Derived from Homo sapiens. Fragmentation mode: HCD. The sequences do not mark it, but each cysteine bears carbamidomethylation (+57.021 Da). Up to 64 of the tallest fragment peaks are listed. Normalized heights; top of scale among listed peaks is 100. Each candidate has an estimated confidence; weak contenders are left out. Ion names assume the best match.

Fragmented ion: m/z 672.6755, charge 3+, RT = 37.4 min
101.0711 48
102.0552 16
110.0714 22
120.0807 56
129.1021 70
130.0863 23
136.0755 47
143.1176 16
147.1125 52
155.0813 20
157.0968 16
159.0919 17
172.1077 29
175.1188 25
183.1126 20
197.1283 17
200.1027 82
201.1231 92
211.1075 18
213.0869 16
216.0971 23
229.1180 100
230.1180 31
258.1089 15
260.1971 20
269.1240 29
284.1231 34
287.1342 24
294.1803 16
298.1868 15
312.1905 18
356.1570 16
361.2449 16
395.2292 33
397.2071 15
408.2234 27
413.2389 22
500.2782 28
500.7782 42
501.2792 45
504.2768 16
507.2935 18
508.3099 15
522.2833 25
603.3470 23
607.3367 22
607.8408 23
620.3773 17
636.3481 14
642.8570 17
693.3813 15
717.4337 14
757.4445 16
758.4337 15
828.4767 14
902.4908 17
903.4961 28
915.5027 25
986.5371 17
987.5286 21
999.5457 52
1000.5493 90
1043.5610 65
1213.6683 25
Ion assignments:
147.1125  y1 +K
294.1803  y2 +F
408.2234  y3 +N
507.2935  y4 +V
620.3773  y5 +L
828.4767  y7 +AH
915.5027  y8 +S
986.5371  y9 +A
1043.5610  y10 +G
522.2833  y10++
1213.6683  y12 +GI
607.3367  y12++
642.8570  y13++ +A
693.3813  y14++ +T
200.1027  b2 +(+43.01)-GV
287.1342  b3 +S
129.1021  y1-H2O
130.0863  y1-NH3
603.3470  y5-NH3
269.1240  b3-H2O
356.1570  b4-H2O
172.1077  a2
216.0971  internal-GAS
101.0711  immonium Q
102.0552  immonium E
110.0714  immonium H
120.0807  immonium F
607.8408  y12++ iso1
Ranking:
1) (+43.01)-GVSSQETAGIGASAHLVNFK, probability 99%
Molecular formula: C86H138N26O30
Calculated monoisotopic mass: 2015.0072 Da
Matched intensity: 45%
Bond coverage: 14 of 19
Organism: Homo sapiens